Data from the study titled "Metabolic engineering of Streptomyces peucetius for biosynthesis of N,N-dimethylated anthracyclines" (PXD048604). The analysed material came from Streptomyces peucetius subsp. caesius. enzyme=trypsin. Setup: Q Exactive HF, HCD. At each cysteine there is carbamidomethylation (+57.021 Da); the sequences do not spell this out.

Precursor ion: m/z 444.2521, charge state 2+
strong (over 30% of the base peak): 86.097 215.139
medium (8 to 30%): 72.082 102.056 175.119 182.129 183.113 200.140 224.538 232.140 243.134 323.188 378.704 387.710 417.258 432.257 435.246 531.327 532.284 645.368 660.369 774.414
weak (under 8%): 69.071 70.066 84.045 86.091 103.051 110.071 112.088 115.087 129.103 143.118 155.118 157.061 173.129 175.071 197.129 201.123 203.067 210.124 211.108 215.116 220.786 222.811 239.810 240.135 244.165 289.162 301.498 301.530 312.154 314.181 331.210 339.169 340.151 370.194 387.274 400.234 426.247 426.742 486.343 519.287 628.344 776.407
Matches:
- QVEVTVGR (99%)
Mods: none | Theoretical neutral mass: 886.4872 Da | Error: +2.7 ppm | Matched intensity: 28% | Cleavages seen: 6 of 7 | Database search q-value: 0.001 | Neutral mass: 886.490 Da
Identified fragments:
- y1, 175.119
- y2, 232.140
- y3, 331.210
- y4, 432.257
- y5, 531.327
- y6, 660.369
- y2-NH3, 215.116
- y3-NH3, 314.181
- b2-H2O, 210.124
- b2-NH3, 211.108
- b3-H2O, 339.169
- b3-NH3, 340.151
- a2, 200.140
- prec-H2O++, 435.246
- Imm-V, 72.082
- Imm-E-H2O, 84.045
- Imm-E, 102.056
- Imm-R-NH3, 112.088